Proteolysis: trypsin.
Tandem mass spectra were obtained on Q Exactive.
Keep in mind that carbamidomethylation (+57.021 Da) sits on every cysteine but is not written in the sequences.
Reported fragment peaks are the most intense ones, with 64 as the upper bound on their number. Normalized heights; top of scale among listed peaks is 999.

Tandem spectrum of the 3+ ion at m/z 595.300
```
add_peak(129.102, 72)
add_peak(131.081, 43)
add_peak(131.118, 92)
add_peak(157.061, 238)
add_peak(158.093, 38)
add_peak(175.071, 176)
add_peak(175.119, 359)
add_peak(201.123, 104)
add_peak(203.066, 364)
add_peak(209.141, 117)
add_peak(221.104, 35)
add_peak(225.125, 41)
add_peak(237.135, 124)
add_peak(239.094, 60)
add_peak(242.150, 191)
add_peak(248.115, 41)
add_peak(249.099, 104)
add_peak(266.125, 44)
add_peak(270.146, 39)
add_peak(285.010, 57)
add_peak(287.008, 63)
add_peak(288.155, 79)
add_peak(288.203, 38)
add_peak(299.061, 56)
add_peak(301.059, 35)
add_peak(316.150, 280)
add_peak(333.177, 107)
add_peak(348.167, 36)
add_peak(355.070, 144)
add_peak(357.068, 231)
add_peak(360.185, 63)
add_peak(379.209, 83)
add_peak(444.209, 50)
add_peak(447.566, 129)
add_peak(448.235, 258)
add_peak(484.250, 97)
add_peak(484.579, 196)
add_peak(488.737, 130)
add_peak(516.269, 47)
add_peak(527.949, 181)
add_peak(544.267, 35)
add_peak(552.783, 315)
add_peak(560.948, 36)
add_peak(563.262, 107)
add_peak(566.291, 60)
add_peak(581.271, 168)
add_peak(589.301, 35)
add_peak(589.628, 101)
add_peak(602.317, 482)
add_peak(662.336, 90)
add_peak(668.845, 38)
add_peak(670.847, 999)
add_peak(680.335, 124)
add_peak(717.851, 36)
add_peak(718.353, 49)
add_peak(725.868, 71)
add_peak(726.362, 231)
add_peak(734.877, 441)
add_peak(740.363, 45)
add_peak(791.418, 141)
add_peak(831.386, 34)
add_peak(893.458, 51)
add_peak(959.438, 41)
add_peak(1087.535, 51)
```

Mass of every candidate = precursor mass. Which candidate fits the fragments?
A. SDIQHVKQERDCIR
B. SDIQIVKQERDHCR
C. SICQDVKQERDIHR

Chosen: A (SDIQHVKQERDCIR). The matched b and y ions number 16 for A, 7 for B and 3 for C.

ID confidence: 99%
Fragment matches: y1-NH3 = 158.093, a2 = 175.071, y1 = 175.119, b2 = 203.066, internal-HV-CO = 209.141, internal-HV = 237.135, internal-IQ = 242.150, internal-QH = 266.125, a3 = 288.155, y2 = 288.203, b3 = 316.150, y5++ = 360.185, internal-IQH = 379.209, b4 = 444.209, y3 = 448.235, y7++ = 488.737, y12+++ = 527.949, y8-NH3++ = 544.267, y8++ = 552.783, y4 = 563.262, y13+++ = 566.291, b5 = 581.271, parent-H2O+++ = 589.301, parent-NH3+++ = 589.628, y9++ = 602.317, y10++ = 670.847, b6 = 680.335, y11-H2O++ = 725.868, y11-NH3++ = 726.362, y11++ = 734.877, y12++ = 791.418, y6-NH3 = 831.386, y7-NH3 = 959.438, y8-NH3 = 1087.535